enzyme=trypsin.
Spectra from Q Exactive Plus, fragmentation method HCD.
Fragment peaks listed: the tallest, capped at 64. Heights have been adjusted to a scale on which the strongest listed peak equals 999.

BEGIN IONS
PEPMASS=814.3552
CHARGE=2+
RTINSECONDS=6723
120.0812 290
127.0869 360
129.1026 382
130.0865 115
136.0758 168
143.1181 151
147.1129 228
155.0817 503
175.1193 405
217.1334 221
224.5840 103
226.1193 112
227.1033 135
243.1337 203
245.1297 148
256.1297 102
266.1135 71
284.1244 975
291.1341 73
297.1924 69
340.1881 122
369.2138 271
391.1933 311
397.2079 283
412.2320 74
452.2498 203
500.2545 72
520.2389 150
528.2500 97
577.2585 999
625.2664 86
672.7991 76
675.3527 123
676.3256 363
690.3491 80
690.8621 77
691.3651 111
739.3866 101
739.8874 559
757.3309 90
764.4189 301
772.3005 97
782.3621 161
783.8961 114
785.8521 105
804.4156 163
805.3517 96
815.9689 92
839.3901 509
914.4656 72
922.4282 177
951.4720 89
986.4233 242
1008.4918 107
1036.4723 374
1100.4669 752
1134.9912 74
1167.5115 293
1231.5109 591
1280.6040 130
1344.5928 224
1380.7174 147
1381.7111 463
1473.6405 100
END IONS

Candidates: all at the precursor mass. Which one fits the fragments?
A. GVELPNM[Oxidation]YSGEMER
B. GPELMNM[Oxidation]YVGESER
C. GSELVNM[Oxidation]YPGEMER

Answer: B, GPELMNM[Oxidation]YVGESER.

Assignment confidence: 0.99
Annotated peaks: a2 (127.09) | immonium Y (136.08) | b2 (155.08) | y1 (175.12) | int. PE (227.10) | int. EL (243.13) | int. LM (245.13) | a3 (256.13) | b3-H2O (266.11) | b3 (284.12) | int. PEL (340.19) | a4 (369.21) | y3 (391.19) | b4 (397.21) | a5 (500.25) | y4 (520.24) | b5 (528.25) | y5 (577.26) | b6-NH3 (625.27) | y11²⁺ (672.80) | y6 (676.33) | b7-NH3 (772.30) | p-CH4SO²⁺ (782.36) | y13²⁺ (785.85) | p-H2O²⁺ (805.35) | y7 (839.39) | y8-CH4SO (922.43) | y8 (986.42) | y9-CH4SO (1036.47) | y9 (1100.47) | y10-CH4SO (1167.51) | y10 (1231.51) | y11 (1344.59) | y12 (1473.64)